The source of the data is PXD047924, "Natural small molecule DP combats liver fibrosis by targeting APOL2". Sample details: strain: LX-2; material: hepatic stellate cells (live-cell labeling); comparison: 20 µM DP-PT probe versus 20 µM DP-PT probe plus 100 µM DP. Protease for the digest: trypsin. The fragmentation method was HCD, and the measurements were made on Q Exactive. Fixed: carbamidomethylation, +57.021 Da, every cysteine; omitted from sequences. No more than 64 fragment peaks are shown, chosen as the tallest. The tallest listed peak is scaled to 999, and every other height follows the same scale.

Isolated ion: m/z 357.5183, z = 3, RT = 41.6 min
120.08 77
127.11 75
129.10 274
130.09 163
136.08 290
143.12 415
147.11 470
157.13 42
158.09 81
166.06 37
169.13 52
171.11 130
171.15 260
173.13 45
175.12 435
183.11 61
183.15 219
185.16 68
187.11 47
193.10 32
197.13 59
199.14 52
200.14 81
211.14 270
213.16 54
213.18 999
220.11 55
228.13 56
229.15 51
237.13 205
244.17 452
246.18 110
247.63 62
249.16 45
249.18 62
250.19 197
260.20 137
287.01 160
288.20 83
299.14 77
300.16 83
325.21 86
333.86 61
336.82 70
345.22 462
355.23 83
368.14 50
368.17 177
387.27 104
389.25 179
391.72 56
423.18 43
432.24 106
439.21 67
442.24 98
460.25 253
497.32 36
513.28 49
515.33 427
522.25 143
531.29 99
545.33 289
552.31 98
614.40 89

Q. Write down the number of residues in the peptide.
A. 10 residues in total.

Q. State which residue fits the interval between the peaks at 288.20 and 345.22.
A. Delta = 57.02; match: glycine (G) (residue mass 57.02).

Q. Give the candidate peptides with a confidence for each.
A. VHMATADGLR
Match confidence: secure
Not ruled out: none found

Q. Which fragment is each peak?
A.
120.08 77 n/a
127.11 75 n/a
129.10 274 n/a
130.09 163 n/a
136.08 290 n/a
143.12 415 n/a
147.11 470 n/a
157.13 42 n/a
158.09 81 y1-NH3
166.06 37 n/a
169.13 52 n/a
171.11 130 n/a
171.15 260 n/a
173.13 45 n/a
175.12 435 y1
183.11 61 n/a
183.15 219 n/a
185.16 68 n/a
187.11 47 n/a
193.10 32 n/a
197.13 59 n/a
199.14 52 n/a
200.14 81 n/a
211.14 270 n/a
213.16 54 n/a
213.18 999 n/a
220.11 55 b4^2
228.13 56 n/a
229.15 51 n/a
237.13 205 b2
244.17 452 n/a
246.18 110 n/a
247.63 62 n/a
249.16 45 n/a
249.18 62 n/a
250.19 197 n/a
260.20 137 n/a
287.01 160 n/a
288.20 83 y2
299.14 77 n/a
300.16 83 n/a
325.21 86 n/a
333.86 61 n/a
336.82 70 n/a
345.22 462 y3
355.23 83 n/a
368.14 50 n/a
368.17 177 b3
387.27 104 n/a
389.25 179 n/a
391.72 56 n/a
423.18 43 n/a
432.24 106 n/a
439.21 67 b4
442.24 98 y4-H2O
460.25 253 y4
497.32 36 n/a
513.28 49 y5-H2O
515.33 427 n/a
522.25 143 b5-H2O
531.29 99 y5
545.33 289 n/a
552.31 98 n/a
614.40 89 n/a

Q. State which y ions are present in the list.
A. y1, y2, y3, y4 and y5.

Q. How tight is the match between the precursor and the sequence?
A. Error in ppm: -0.7 (calculated m/z 357.5186).